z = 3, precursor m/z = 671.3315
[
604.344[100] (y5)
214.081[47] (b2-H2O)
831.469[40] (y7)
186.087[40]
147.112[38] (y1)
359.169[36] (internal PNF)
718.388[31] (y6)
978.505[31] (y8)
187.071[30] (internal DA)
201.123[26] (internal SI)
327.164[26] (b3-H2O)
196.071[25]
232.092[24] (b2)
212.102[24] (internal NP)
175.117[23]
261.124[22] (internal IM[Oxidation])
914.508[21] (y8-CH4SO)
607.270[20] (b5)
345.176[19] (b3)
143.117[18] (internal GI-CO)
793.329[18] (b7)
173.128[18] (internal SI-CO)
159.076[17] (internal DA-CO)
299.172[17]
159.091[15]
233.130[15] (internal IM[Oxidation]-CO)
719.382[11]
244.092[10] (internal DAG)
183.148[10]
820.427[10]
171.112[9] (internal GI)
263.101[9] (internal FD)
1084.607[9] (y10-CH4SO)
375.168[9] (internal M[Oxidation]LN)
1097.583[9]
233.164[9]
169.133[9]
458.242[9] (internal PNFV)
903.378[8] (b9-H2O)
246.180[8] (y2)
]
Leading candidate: [Carbamidomethyl]-SSIFDADAGIM[Oxidation]LNPNFVK 0.75
Measured neutral mass: 2010.973 Da

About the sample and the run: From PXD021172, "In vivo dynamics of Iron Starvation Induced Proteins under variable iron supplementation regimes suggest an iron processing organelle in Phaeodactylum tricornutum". Biological source: Phaeodactylum tricornutum. Recorded for this sample: material: cells. The proteins underwent trypsin digestion. Instrument = Q Exactive Plus.